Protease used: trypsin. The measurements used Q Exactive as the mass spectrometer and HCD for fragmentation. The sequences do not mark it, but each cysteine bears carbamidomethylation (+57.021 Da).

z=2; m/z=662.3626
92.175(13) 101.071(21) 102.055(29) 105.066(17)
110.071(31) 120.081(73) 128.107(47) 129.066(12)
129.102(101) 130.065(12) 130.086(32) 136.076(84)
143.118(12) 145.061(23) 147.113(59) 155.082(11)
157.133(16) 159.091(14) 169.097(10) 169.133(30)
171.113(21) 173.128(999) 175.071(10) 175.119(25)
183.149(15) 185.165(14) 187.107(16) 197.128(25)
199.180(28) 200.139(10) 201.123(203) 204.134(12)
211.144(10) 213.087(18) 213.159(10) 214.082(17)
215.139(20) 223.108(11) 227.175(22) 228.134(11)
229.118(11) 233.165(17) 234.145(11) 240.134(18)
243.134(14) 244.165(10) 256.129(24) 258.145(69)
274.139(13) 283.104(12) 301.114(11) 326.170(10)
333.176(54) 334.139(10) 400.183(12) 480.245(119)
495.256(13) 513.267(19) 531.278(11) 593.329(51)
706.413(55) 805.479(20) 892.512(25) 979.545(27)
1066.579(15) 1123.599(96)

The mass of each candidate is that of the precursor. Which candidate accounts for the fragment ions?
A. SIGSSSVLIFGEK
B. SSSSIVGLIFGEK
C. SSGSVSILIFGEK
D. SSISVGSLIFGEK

The answer is A. Number of matched b and y ions: 12 for A, 6 for B, 6 for C and 7 for D.

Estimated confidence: secure
Assigned peaks:
102.06,immonium E
120.08,immonium F
129.10,y1-18
130.09,y1-17
143.12,int(IG-28)
145.06,int(GS)
147.11,y1
169.10,int(SV-18)
171.11,int(IG)
173.13,a2
175.07,int(SS)
185.17,int(VL-28)
187.11,int(SV)
199.18,int(LI-28)
201.12,b2
213.16,int(VL)
227.18,int(LI)
240.13,b3-18
256.13,int(SSV-18)
258.15,b3
274.14,int(SSV)
333.18,y3
334.14,int(FGE)
480.25,y4
593.33,y5
706.41,y6
805.48,y7
892.51,y8
979.55,y9
1066.58,y10
1123.60,y11